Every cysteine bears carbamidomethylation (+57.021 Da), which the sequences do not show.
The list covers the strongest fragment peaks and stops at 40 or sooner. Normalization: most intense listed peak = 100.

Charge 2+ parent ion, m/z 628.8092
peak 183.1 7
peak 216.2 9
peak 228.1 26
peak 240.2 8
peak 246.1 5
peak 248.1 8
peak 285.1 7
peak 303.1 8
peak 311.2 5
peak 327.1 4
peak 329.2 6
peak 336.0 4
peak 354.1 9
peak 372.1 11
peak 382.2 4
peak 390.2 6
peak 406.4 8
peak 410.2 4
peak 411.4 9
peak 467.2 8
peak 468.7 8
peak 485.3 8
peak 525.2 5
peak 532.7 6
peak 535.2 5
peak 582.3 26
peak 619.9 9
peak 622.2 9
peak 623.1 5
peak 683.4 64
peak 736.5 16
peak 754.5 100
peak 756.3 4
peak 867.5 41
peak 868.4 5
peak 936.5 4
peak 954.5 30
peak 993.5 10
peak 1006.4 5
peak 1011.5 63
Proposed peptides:
* SSAGSLATGNYTK, 99%
Theoretical neutral mass: 1255.6044 Da
Intensity explained: 76%
Backbone bonds with an ion: 8 of 12
Protein's organism: Mus musculus
Precursor neutral mass: 1255.604 Da
Termini: one end was not made by the enzyme
Order not shown by the fragments: S1-A3, N10-Y11, T12-K13
Annotated peaks: 248.1: y_2; 525.2: y_4; 582.3: y_5; 683.4: y_6; 754.5: y_7; 867.5: y_8; 954.5: y_9; 1011.5: y_10; 246.1: b_3; 303.1: b_4; 390.2: b_5; 936.5: y_9-H2O; 993.5: y_10-H2O; 228.1: b_3-H2O; 285.1: b_4-H2O; 372.1: b_5-H2O; 485.3: b_6-H2O; 619.9: prec-H2O²⁺; 868.4: y_8 iso1

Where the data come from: In terms of species, the sample is from Mus musculus. The sample: material: oncogene-expressing (E1A, HRas G12V) mouse embryonic fibroblasts; genotype: Rnf144b knockdown (shRNA); medium: DMEM with 10% FBS. Protease for the digest: trypsin. Instrument used: Orbitrap Eclipse. Fragmentation used: HCD. Fragment m/z values are accurate only to about 0.5.